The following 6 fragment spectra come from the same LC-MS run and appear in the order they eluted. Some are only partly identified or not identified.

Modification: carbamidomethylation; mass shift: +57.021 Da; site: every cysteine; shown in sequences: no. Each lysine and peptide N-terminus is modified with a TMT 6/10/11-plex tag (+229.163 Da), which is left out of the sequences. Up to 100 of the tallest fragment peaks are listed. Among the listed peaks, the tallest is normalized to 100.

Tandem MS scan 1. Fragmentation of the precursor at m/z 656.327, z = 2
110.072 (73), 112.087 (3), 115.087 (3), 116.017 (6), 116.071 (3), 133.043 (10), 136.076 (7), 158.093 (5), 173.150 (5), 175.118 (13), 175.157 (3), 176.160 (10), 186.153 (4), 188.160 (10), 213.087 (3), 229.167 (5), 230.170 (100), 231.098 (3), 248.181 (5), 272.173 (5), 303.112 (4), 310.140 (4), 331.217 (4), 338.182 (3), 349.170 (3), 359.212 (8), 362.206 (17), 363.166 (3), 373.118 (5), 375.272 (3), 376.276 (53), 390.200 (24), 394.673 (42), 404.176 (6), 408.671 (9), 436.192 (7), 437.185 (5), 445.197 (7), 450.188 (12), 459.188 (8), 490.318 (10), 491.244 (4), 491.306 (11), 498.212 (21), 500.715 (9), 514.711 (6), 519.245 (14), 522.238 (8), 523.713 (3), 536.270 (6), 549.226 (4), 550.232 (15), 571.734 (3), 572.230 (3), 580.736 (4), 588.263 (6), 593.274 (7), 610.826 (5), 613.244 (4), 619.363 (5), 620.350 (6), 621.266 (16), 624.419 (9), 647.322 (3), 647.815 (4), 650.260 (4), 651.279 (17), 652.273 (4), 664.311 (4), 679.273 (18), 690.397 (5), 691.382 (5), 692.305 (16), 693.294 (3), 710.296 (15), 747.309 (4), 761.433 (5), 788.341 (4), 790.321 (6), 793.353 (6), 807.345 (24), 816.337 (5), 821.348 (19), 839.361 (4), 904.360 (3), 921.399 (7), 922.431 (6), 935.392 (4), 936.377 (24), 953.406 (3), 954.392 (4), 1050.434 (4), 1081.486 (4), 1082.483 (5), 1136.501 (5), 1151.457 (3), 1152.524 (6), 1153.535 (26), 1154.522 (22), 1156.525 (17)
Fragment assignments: cleaved tag = 230.170, y1 = 376.276, b6 = 936.377, b1 = 390.200, b5 = 821.348, a1 = 362.206, b3 = 621.266, b4 = 692.305, b2 = 550.232, y2 = 491.306, Imm-C(cam) = 133.043, a2 = 522.238, a3 = 593.274, y3 = 620.350, a5 = 793.353, y4 = 691.382, a4 = 664.311, internal CAA = 303.112, parent-NH3++ = 647.815, parent-H2O++ = 647.322
Leading candidate: CCAAEN[Deamidated]K - highly likely / CCAAENK as its M+1 isotope - less likely
The extra dalton could be deamidation or an isotope peak.
Formula: C47[13C]8H92N12[15N]2O18S2
Calculated monoisotopic mass: 1310.6365 Da
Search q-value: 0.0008
Organism: Canis lupus

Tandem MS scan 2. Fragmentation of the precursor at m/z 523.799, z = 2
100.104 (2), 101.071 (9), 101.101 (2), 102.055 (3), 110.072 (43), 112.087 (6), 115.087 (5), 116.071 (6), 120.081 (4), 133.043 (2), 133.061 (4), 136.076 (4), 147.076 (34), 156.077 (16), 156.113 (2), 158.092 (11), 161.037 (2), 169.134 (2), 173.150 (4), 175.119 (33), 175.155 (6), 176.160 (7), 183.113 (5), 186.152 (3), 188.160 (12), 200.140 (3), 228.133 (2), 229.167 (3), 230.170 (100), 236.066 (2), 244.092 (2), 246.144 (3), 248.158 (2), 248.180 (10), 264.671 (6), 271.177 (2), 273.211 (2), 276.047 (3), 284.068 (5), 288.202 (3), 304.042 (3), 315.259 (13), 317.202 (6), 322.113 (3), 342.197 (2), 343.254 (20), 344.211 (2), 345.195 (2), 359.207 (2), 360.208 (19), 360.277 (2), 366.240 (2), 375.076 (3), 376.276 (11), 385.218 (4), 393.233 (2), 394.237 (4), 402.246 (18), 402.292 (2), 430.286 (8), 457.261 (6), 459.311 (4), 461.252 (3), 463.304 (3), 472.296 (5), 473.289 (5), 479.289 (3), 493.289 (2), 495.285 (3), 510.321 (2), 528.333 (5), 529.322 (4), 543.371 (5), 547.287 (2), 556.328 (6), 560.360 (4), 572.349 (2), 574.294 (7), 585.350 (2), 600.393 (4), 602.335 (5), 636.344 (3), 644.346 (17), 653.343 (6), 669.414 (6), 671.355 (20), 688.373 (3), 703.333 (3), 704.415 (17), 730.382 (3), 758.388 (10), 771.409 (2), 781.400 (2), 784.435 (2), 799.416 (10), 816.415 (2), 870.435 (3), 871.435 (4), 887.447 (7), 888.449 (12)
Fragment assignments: cleaved tag = 230.170, y1 = 175.119, b1 = 343.254, y3 = 402.246, b4 = 644.346, a1 = 315.259, y1-NH3 = 158.092, b5 = 758.388, y5 = 574.294, Imm-R-NH3 = 112.087, b2 = 472.296, b3 = 529.322, y3-NH3 = 385.218, Imm-E = 102.055, y2 = 288.202, y6 = 703.333, y2-NH3 = 271.177
Leading candidate: LEGDNLR as its M+1 isotope - almost certain
Formula: C41[13C]4H77N12[15N]O15
Calculated monoisotopic mass: 1044.5767 Da
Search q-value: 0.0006
Organism: Canis lupus

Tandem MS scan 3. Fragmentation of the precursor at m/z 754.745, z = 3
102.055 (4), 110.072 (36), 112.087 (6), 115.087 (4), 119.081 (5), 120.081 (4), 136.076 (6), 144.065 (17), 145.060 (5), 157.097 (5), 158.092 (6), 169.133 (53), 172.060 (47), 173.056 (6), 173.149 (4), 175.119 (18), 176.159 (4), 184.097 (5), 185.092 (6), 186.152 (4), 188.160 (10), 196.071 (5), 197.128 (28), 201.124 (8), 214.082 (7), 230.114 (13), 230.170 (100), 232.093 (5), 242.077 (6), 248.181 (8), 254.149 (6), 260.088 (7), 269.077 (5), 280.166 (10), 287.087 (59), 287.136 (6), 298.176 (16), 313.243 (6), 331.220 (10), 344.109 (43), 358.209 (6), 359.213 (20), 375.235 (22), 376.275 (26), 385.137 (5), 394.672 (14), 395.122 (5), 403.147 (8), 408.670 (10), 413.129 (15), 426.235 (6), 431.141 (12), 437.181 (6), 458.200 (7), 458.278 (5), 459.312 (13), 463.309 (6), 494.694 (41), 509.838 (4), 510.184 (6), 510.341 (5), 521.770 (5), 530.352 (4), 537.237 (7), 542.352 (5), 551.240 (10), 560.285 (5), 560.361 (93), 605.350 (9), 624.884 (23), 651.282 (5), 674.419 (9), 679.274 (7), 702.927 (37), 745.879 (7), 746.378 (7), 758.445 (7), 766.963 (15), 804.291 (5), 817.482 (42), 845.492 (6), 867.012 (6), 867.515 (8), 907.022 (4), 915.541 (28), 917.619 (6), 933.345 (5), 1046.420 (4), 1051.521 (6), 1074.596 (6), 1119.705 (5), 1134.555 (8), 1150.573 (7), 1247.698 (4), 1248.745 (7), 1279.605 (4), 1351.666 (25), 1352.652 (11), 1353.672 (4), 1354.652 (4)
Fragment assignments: nothing assigned
Leading candidate: unidentified

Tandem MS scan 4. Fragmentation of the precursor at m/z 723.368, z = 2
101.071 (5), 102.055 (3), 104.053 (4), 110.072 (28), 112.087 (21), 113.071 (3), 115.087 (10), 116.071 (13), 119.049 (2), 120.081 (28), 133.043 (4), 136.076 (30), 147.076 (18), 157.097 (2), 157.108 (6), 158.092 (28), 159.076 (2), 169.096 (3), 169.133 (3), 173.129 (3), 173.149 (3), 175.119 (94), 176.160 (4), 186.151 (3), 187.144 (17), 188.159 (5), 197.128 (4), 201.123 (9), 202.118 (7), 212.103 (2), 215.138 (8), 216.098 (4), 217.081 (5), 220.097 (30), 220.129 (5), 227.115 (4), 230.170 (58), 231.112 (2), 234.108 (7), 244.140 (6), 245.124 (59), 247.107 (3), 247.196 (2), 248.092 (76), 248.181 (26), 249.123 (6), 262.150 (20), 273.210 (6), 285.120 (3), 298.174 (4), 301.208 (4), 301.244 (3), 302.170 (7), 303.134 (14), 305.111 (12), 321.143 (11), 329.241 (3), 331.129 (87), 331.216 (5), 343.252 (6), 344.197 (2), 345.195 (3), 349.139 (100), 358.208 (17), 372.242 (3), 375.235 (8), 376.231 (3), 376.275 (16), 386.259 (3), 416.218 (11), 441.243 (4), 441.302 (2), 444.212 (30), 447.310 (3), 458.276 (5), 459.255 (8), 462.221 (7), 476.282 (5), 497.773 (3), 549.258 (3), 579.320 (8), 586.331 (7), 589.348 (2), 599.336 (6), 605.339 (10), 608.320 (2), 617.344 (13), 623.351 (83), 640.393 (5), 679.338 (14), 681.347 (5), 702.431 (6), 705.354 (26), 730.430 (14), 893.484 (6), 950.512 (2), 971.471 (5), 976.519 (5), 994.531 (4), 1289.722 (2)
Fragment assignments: cleaved tag = 230.170, Imm-Y = 136.076, y1 = 147.076, b6 = 730.430, y3-H2O = 303.134, b5 = 617.344, y3 = 321.143, y2 = 234.108, b7 = 893.484, a6 = 702.431, a1 = 273.210, b5-H2O = 599.336, Imm-Q = 101.071, y2-NH3 = 217.081, b8-H2O = 976.519, b8 = 994.531, b1 = 301.208, Imm-M = 104.053, y2-H2O = 216.098, b2 = 372.242, a5 = 589.348
Leading candidate: AATGSLYTMSSQ - highly likely
Formula: C58[13C]4H101N14[15N]O22S
Calculated monoisotopic mass: 1444.7071 Da
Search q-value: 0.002

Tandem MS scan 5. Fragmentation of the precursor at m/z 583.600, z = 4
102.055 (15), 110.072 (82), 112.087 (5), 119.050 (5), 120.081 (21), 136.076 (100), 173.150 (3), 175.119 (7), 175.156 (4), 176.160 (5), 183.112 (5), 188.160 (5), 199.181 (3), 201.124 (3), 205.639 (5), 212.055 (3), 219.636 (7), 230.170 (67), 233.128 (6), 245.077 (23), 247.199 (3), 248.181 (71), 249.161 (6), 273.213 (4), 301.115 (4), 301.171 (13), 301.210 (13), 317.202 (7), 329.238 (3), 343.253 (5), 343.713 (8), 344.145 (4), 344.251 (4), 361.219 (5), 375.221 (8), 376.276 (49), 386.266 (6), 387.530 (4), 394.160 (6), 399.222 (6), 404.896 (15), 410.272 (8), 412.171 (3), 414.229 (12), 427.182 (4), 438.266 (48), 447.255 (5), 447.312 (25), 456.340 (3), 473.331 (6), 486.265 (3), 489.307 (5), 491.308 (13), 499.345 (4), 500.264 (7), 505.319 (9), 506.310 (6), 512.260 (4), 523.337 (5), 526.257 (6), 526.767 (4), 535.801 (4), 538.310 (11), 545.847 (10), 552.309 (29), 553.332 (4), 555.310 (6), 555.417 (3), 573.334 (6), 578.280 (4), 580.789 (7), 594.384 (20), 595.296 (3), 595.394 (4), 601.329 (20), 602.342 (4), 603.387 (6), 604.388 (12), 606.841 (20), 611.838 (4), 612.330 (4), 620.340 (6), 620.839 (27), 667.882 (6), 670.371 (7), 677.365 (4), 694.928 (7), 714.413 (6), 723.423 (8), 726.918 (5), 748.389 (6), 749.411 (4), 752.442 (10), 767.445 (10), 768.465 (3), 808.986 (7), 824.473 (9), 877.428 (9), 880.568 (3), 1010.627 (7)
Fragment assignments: Imm-Y = 136.076, Imm-H = 110.072, cleaved tag = 230.170, y1 = 376.276, b2 = 438.266, internal DE = 245.077, b3 = 601.329, Imm-E = 102.055, b1 = 301.210, b3++ = 301.171, y9++ = 752.442, y5++ = 545.847, y2 = 505.319, a2 = 410.272, b2++ = 219.636, y8++ = 694.928, y10++ = 808.986, y3 = 620.340, b4 = 714.413, internal ILN[Deamidated]G = 399.222, a3 = 573.334, y4++ = 489.307, a1 = 273.213, b9-H2O++ = 611.838, b9-NH3++ = 612.330, internal N[Deamidated]GQ = 301.115
Leading candidate: AHYILN[Deamidated]GQILKDEK as its M+1 isotope - highly likely
Formula: C98[13C]12H179N22[15N]3O29
Calculated monoisotopic mass: 2329.3614 Da

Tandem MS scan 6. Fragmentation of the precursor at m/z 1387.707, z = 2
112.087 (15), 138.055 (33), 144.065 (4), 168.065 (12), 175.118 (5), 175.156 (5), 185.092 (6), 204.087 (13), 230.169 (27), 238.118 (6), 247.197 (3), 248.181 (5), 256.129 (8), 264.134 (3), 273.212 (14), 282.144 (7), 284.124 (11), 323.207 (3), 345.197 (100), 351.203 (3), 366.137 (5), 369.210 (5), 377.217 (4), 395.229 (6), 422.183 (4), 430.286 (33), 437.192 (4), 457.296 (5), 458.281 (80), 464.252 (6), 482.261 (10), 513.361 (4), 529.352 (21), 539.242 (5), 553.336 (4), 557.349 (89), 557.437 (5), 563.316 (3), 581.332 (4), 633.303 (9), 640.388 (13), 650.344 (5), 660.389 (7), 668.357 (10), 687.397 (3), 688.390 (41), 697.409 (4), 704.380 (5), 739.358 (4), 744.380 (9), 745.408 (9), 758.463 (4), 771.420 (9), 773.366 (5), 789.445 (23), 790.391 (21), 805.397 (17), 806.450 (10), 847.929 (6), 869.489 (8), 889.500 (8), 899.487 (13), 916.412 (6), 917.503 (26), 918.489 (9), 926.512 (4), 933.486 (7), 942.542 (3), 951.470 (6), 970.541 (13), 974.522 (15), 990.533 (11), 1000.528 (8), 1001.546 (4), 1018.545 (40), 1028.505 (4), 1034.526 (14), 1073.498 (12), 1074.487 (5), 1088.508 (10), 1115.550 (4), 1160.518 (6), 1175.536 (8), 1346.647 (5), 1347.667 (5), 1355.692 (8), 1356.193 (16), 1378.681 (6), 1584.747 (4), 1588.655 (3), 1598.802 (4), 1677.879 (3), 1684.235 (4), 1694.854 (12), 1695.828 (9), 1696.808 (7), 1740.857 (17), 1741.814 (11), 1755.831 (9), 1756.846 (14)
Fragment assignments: b1 = 345.197, b3 = 557.349, b2 = 458.281, b4 = 688.390, b7 = 1018.545, a2 = 430.286, cleaved tag = 230.169, b6 = 917.503, b5 = 789.445, a3 = 529.352, y7 = 790.391, Imm-R-NH3 = 112.087, b6-H2O = 899.487, y10 = 1073.498, internal PGE = 284.124, b5-H2O = 771.420, b7-H2O = 1000.528, internal PAS = 256.129, a6 = 889.500, y11 = 1160.518, internal PAS-H2O = 238.118, internal SP = 185.092, internal PASI = 369.210, y13 = 1346.647, y1 = 175.118, y7-NH3 = 773.366, internal PGEPAS = 539.242, y3 = 422.183
Leading candidate: DIVMTQTPLSLSVSPGEPASISCR - highly likely
Formula: C115[13C]4H201N30[15N]O40S2
Calculated monoisotopic mass: 2773.4193 Da
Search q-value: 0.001
Organism: Canis lupus

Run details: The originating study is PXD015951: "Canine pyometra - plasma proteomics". The sample analysed here came from Canis lupus familiaris. Recorded for this sample: material: blood plasma. Proteolysis: trypsin. Analysis was carried out on Q Exactive Plus.